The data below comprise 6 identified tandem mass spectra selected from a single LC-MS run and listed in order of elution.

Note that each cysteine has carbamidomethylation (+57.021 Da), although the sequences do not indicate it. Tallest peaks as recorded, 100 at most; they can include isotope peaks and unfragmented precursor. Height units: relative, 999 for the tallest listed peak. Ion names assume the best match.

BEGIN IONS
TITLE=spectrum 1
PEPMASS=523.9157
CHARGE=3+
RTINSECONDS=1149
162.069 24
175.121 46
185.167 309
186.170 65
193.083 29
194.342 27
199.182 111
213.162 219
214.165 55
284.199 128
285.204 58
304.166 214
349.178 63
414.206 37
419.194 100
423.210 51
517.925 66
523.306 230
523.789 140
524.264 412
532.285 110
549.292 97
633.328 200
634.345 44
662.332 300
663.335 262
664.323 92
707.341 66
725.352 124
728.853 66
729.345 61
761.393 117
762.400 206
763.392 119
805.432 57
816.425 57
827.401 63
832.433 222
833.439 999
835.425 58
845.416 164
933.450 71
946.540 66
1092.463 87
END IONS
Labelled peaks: [(304.17, "y_2+"), (633.33, "y_5+"), (845.42, "y_7+"), (725.35, "b_6+"), (199.18, "a_2+"), (532.29, "y_4+"), (419.19, "y_3+"), (517.93, "precursor-H2O+++"), (707.34, "b_6-H2O+"), (827.40, "y_7-H2O+"), (423.21, "y_7++"), (175.12, "y_1+"), (414.21, "y_7-H2O++")]
Potential peptides: {"IINHSCPDTIDER": 0.99}

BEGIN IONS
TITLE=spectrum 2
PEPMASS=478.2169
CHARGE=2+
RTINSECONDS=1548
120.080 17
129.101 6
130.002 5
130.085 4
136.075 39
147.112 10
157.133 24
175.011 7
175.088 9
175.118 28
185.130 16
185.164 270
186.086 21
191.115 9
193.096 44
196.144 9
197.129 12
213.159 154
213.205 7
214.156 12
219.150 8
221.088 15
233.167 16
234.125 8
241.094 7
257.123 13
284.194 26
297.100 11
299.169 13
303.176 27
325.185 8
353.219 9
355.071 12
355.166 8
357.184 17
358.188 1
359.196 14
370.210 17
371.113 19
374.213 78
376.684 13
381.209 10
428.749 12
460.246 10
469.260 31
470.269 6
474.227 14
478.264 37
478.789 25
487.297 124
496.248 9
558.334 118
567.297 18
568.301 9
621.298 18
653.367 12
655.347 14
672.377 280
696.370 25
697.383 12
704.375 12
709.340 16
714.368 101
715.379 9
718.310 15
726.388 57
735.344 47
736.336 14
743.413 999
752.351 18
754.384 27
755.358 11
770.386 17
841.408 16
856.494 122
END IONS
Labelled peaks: [(735.34, "y_6+"), (193.10, "a_2+"), (136.08, "imm. Y"), (175.12, "y_1+"), (621.30, "y_5+"), (120.08, "imm. F"), (718.31, "y_6-NH3+"), (221.09, "b_2+"), (474.23, "y_4+"), (359.20, "y_3+")]
Potential peptides: {"GYNFDSPR": 0.90}
Likely co-fragmented peptide: VLANALAQR [z=2] - b_2+ 213.16, b_3+ 284.19, y_2+ 303.18, y_3+ 374.21, y_4+ 487.30, y_5+ 558.33, y_6+ 672.38, y_7+ 743.41, y_8+ 856.49

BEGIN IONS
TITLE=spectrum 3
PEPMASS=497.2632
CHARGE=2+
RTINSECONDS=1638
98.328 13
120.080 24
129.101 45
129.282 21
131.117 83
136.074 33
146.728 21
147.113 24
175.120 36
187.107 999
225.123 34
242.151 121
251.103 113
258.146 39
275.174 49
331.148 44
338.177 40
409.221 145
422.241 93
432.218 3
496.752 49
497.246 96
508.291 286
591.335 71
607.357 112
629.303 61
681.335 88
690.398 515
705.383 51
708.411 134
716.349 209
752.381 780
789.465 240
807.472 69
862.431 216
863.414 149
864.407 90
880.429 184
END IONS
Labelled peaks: [(752.38, "y_6+"), (880.43, "y_7+"), (863.41, "y_7-NH3+"), (242.15, "b_2+"), (422.24, "y_3+"), (681.34, "y_5+"), (275.17, "y_2+"), (129.10, "y_1-H2O+"), (331.15, "internal ACV"), (258.15, "y_2-NH3+"), (225.12, "b_2-NH3+"), (147.11, "y_1+"), (120.08, "imm. F"), (432.22, "y_7-NH3++")]
Potential peptides: {"IQACVFQK": 0.99}

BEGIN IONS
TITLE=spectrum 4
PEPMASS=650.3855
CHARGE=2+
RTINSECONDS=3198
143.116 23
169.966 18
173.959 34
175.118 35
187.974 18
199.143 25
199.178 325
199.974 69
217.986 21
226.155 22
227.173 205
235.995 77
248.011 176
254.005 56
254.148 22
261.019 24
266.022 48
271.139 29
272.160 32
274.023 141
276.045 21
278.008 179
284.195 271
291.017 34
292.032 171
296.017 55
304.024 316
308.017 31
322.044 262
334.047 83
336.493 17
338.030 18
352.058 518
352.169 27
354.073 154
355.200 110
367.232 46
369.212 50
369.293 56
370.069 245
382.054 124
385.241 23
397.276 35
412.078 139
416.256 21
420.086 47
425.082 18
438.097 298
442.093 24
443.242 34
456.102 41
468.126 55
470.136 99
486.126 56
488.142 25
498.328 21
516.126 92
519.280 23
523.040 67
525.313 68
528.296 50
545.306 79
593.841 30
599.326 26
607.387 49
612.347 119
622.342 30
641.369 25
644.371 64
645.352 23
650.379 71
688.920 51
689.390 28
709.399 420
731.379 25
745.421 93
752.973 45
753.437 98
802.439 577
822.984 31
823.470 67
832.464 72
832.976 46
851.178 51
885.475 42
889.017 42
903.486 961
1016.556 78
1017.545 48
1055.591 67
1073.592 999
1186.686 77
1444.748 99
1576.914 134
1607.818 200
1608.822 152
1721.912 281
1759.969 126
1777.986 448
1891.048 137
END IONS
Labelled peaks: [(1073.59, "y_10+"), (903.49, "y_8+"), (802.44, "y_7+"), (199.18, "a_2+"), (284.20, "b_3+"), (227.17, "b_2+"), (745.42, "y_6+"), (545.31, "y_4+"), (1016.56, "y_9+"), (1186.69, "y_11+"), (650.38, "precursor++"), (1055.59, "y_10-H2O+"), (644.37, "y_5+"), (528.30, "y_10-H2O++"), (885.48, "y_8-H2O+"), (175.12, "y_1+"), (397.28, "b_4+"), (443.24, "y_8-H2O++"), (272.16, "internal GLT"), (593.84, "y_11++"), (641.37, "precursor-H2O++"), (385.24, "internal LGLT"), (254.15, "internal GLT-H2O"), (416.26, "y_3+"), (498.33, "b_5+")]
Potential peptides: {"LLGLTGTVEQIR": 0.99}

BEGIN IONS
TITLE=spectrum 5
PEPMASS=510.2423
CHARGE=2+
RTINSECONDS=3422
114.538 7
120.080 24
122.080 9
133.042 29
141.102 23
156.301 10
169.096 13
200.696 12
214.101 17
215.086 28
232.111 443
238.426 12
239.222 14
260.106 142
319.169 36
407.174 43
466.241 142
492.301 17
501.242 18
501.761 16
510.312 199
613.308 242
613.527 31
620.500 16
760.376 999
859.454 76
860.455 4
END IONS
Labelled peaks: [(760.38, "y_6+"), (232.11, "a_2+"), (613.31, "y_5+"), (466.24, "y_4+"), (260.11, "b_2+"), (859.45, "y_7+"), (407.17, "b_3+"), (319.17, "y_3+"), (133.04, "a_1+"), (120.08, "imm. F"), (501.24, "precursor-H2O++"), (860.46, "y_7+ iso1")]
Potential peptides: {"CVFFFGSR": 0.99}

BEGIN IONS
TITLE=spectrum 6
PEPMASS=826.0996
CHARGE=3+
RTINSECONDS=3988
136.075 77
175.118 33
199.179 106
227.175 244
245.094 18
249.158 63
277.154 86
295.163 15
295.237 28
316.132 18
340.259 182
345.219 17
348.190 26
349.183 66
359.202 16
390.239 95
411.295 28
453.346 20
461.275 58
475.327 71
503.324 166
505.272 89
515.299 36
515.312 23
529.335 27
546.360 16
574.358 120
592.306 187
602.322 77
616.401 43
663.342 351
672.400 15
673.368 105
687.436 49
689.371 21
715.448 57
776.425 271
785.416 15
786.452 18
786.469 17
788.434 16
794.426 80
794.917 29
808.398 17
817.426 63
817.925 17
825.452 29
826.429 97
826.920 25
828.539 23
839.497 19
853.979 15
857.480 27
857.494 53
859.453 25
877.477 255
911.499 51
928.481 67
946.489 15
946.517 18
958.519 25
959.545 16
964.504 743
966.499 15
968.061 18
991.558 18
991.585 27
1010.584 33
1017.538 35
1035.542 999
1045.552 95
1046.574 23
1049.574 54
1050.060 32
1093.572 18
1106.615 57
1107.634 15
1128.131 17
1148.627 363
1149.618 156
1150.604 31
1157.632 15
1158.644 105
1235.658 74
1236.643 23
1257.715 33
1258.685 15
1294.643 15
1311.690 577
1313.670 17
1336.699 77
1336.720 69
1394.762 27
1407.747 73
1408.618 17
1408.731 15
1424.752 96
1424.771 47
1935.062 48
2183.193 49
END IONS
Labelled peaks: [(1158.64, "y_11+"), (1045.55, "y_10+"), (136.08, "imm. Y"), (1049.57, "y_19++"), (911.50, "y_17++"), (1935.06, "y_18+"), (1257.72, "y_12+"), (175.12, "y_1+"), (1394.76, "y_13+"), (857.48, "y_8+"), (958.52, "y_9+"), (689.37, "y_13-NH3++"), (853.98, "y_16++"), (672.40, "y_6+")]
Potential peptides: {"YSQYIDALQHVLSTGQGVVLER": 0.90}

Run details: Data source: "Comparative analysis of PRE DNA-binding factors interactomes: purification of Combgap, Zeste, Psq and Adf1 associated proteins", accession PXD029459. This sample is of Drosophila melanogaster origin. Sample details: strain: S2 cells; material: nuclear extract; extract: immunoprecipitation eluate. Digestion of the proteins employed trypsin. MS/MS acquired on Orbitrap Fusion Lumos.